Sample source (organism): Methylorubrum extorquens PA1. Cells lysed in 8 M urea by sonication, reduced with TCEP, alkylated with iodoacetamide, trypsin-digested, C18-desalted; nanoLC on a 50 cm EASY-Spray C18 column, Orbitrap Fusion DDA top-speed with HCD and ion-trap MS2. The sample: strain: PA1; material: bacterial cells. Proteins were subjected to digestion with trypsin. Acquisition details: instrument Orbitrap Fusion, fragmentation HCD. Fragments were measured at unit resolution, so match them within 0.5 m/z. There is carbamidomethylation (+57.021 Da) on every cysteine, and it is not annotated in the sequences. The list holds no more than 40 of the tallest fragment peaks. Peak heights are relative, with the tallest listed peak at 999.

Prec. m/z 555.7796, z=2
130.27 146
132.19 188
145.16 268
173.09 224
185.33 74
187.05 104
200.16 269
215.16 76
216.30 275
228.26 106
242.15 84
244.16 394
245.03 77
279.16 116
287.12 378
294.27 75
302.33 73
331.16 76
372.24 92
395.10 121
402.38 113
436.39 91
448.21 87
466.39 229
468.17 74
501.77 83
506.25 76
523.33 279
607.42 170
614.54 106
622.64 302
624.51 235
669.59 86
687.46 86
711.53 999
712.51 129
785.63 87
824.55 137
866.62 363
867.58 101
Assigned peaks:
436.39: y3 +FNR
523.33: y4 +S
624.51: y5 +T
711.53: y6 +S
824.55: y7 +I
173.09: b2 +TA
287.12: b3 +N
506.25: y4-NH3
607.42: y5-NH3
145.16: a2
372.24: a4
712.51: y6 M+1
Call: TANISTSFNR
ID confidence: almost certain
PTMs: none | Molecular formula: C46H75N15O17 | Mass error: -1.7 ppm | Share of listed intensity explained: 44% | Bonds covered: 6 of 9 | From protein: MCE family protein (KEC54_04460, A0A1P8QK54) | Species: Methylorubrum extorquens | Measured neutral mass: 1109.545 Da